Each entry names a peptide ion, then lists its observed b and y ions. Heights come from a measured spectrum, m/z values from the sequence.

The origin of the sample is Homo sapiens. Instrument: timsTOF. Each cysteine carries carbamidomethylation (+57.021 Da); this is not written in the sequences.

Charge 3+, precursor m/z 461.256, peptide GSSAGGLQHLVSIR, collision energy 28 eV
360.151 (33) [b5+]
375.235 (42) [y3+]
474.303 (42) [y4+]
511.809 (50) [y9++]
540.320 (82) [y10++]
575.838 (77) [y11++]
587.388 (33) [y5+]
604.325 (27) [b13++]
619.354 (51) [y12++]
724.446 (100) [y6+]
852.505 (18) [y7+]
965.589 (5) [y8+]
1079.632 (6) [y10+]

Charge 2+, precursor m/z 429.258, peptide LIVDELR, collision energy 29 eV
288.203 (23) [y2+]
417.246 (19) [y3+]
532.273 (52) [y4+]
570.313 (14) [b5+]
631.341 (100) [y5+]
744.425 (45) [y6+]

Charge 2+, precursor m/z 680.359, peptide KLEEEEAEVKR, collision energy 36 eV
303.214 (63) [y2+]
371.229 (85) [b3+]
602.362 (60) [y5+]
629.314 (73) [b5+]
731.405 (90) [y6+]
860.447 (100) [y7+]
989.490 (40) [y8+]
1057.505 (85) [b9+]
1118.532 (37) [y9+]
1231.616 (53) [y10+]

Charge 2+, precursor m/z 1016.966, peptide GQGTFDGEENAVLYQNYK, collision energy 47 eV
424.219 (100) [y3+]
715.341 (50) [y5+]
828.425 (56) [y6+]
921.358 (81) [b9+]
927.493 (22) [y7+]
998.531 (68) [y8+]

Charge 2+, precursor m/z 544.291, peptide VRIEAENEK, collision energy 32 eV
390.198 (45) [y3+]
498.303 (100) [b4+]
569.341 (76) [b5+]
698.383 (89) [b6+]
812.426 (38) [b7+]
941.469 (40) [b8+]

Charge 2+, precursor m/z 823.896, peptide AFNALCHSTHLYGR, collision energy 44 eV
333.156 (74) [b3+]
395.204 (84) [y3+]
404.193 (100) [b4+]
508.288 (42) [y4+]
645.347 (34) [y5+]
677.308 (61) [b6+]
746.394 (22) [y6+]
833.426 (39) [y7+]
970.485 (11) [y8+]

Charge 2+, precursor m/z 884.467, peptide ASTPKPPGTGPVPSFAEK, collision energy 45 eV
485.272 (73) [b5+]
678.346 (58) [y6+]
679.377 (89) [b7+]
837.446 (28) [b9+]
874.467 (45) [y8+]
931.488 (42) [y9+]
1186.610 (100) [y12+]
1283.663 (30) [y13+]

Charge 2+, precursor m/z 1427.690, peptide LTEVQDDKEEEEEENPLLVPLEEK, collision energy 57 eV
344.182 (37) [b3+]
518.282 (8) [y4+]
615.335 (100) [y5+]
686.336 (42) [b6+]
714.403 (68) [y6+]
1037.624 (49) [y9+]
1316.585 (8) [b11+]
1574.670 (23) [b13+]

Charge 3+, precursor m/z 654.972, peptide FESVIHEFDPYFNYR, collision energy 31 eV
277.118 (57) [b2+]
430.208 (79) [y6++]
452.225 (78) [y3+]
463.219 (68) [b4+]
487.722 (29) [y7++]
552.753 (69) [b9++]
599.294 (61) [y4+]
694.307 (39) [y10++]
750.849 (52) [y11++]
762.357 (15) [y5+]
843.899 (100) [y13++]
859.410 (73) [y6+]
908.420 (42) [y14++]
974.437 (35) [y7+]
1104.500 (21) [b9+]
1121.505 (32) [y8+]
1201.552 (20) [b10+]
1250.548 (24) [y9+]

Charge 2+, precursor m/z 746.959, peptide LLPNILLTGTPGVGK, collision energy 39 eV
204.134 (66) [y2+]
360.224 (56) [y4+]
438.271 (74) [b4+]
457.277 (61) [y5+]
551.355 (74) [b5+]
558.325 (70) [y6+]
615.346 (100) [y7+]
664.439 (42) [b6+]
716.394 (94) [y8+]
777.523 (7) [b7+]
829.478 (67) [y9+]
935.592 (70) [b9+]
942.562 (14) [y10+]
1055.646 (7) [y11+]
1169.689 (58) [y12+]
1190.714 (39) [b12+]
1266.742 (66) [y13+]

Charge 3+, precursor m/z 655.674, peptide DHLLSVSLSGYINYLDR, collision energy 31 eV
366.177 (76) [b3+]
403.230 (52) [y3+]
479.261 (9) [b4+]
566.293 (77) [y4+]
607.314 (57) [y10++]
665.362 (62) [b6+]
680.336 (100) [y5+]
752.394 (59) [b7+]
793.420 (55) [y6+]
865.478 (60) [b8+]
956.484 (22) [y7+]
1009.531 (46) [b10+]
1013.505 (46) [y8+]
1100.537 (56) [y9+]

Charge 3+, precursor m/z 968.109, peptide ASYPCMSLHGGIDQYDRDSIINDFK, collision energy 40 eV
294.181 (85) [y2+]
409.208 (41) [y3+]
579.223 (44) [b5+]
636.335 (59) [y5+]
757.368 (50) [y12++]
814.881 (51) [y13++]
928.445 (67) [y16++]
996.974 (68) [y17++]
1033.938 (100) [b18++]
1047.439 (83) [b9+]
1053.516 (65) [y18++]
1097.032 (94) [y19++]
1242.568 (73) [y21++]
1291.094 (30) [y22++]
1305.073 (68) [b23++]

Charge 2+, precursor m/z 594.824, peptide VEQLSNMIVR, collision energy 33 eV
357.177 (96) [b3+]
518.312 (100) [y4+]
632.355 (47) [y5+]
719.387 (79) [y6+]
832.471 (46) [y7+]
915.460 (58) [b8+]
960.530 (73) [y8+]
1089.572 (24) [y9+]

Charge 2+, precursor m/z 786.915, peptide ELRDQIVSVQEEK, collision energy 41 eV
276.155 (78) [y2+]
405.198 (63) [y3+]
514.262 (54) [b4+]
533.257 (94) [y4+]
642.321 (11) [b5+]
719.357 (9) [y6+]
755.405 (32) [b6+]
818.425 (50) [y7+]
854.473 (100) [b7+]
931.509 (24) [y8+]
941.505 (50) [b8+]
1040.573 (58) [b9+]
1168.632 (55) [b10+]